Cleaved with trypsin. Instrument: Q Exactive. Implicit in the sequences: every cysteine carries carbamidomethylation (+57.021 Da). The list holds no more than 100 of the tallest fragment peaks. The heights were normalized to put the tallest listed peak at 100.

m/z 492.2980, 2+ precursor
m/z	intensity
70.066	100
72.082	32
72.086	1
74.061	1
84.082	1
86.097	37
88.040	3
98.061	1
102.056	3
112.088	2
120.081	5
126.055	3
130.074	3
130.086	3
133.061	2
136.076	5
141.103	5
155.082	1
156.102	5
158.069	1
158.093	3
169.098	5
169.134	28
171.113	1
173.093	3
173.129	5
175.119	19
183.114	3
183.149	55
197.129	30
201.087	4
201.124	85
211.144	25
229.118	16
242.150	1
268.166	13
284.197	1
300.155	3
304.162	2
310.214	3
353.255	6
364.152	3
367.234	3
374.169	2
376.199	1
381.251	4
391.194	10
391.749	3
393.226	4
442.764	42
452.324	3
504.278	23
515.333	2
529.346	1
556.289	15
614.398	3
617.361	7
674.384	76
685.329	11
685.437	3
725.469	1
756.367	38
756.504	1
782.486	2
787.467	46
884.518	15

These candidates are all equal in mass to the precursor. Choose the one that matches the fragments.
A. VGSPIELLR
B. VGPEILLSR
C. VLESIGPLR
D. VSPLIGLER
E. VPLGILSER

Candidate E: VPLGILSER. Matches (b and y ions) = 3 for A, 3 for B, 3 for C, 4 for D and 12 for E.

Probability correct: 0.99
Ions assigned: imm(P) 70.066; LS internal 201.124; y6 674.384; PL-CO internal 183.149; y7 787.467; y8 2+ 442.764; imm(L/I) 86.097; imm(V) 72.082; b2 197.129; a2 169.134; PL internal 211.144; y4 504.278; y1 175.119; y8 884.518; PLG internal 268.166; y3 391.194; y5 617.361; LS-CO internal 173.129; PLGI internal 381.251; LS-H2O internal 183.114; b4 367.234; imm(E) 102.056; y1-NH3 158.093; b3 310.214; y3-NH3 374.169; y2 304.162; imm(R-NH3) 112.088; LGI internal 284.197; LG internal 171.113